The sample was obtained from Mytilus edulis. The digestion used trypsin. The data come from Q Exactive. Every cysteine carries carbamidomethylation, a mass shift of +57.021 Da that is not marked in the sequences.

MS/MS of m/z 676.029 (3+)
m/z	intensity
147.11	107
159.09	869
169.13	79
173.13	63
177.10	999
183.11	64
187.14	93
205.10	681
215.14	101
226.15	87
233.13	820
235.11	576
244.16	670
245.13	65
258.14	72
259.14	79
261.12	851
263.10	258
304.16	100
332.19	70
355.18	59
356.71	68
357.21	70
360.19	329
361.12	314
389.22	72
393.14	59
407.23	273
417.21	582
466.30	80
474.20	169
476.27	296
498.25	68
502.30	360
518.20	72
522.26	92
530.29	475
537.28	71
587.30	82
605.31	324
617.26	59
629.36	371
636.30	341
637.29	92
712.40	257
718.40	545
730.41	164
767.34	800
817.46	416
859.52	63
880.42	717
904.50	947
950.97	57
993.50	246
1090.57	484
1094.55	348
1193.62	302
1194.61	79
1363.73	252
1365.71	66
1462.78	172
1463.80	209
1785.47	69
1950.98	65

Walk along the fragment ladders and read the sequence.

Precursor: m/z 676.029; charge: 3+; neutral mass: 2025.065 Da.

Take water plus a proton (19.018) as the start and read the y series from the C-terminus:
y1 147.11: +128.09 = K
y2 244.16: +97.05 = P
y3 407.23: +163.07 = Y
y4 522.26: +115.03 = D
y5 636.30: +114.04 = N
y6 767.34: +131.04 = M
y7 880.42: +113.08 = L/I
y8 993.50: +113.08 = L/I
y9 1094.55: +101.05 = T
y10 1193.62: +99.07 = V
y12 1363.73: +170.11 = a gap that could be A + V, or G + L/I
y13 1462.78: +99.05 = V
Intact peptide (MH+) less the final y ion: 563.29 = an unread stretch

b-ion series, N-terminus onward, starting at 1.007 (a proton):
b2 205.10: +204.09 = a gap that could be F + G
b3 304.16: +99.06 = V

Across the two ladders, b 304.16 to the complement of y 1462.78: 260.14 = a gap that could be F + L/I

Putting the steps together: [204.09 Da]V[260.14 Da]V[170.11 Da]VTLLMNDYPK. This is not a full sequence. L = Leu or Ile.

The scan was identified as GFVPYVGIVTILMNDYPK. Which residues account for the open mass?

Gap 204.09 -> GF (204.090)
Gap 260.14 -> PY (260.116)
Gap 170.11 -> GI (170.106)
Peptide mass: 2025.065 Da (calculated).

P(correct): 0.99
Annotation: 147.11 y1; 244.16 y2; 407.23 y3; 522.26 y4; 636.30 y5; 767.34 y6; 880.42 y7; 993.50 y8; 1094.55 y9; 1193.62 y10; 1363.73 y12; 1462.78 y13; 205.10 b2; 304.16 b3; 226.15 y2-H2O; 389.22 y3-H2O; 177.10 a2; 360.19 int(VPY); 361.12 int(MND); 393.14 int(NDY); 417.21 int(PYVG); 474.20 int(LMND); 530.29 int(PYVGI); 629.36 int(PYVGIV)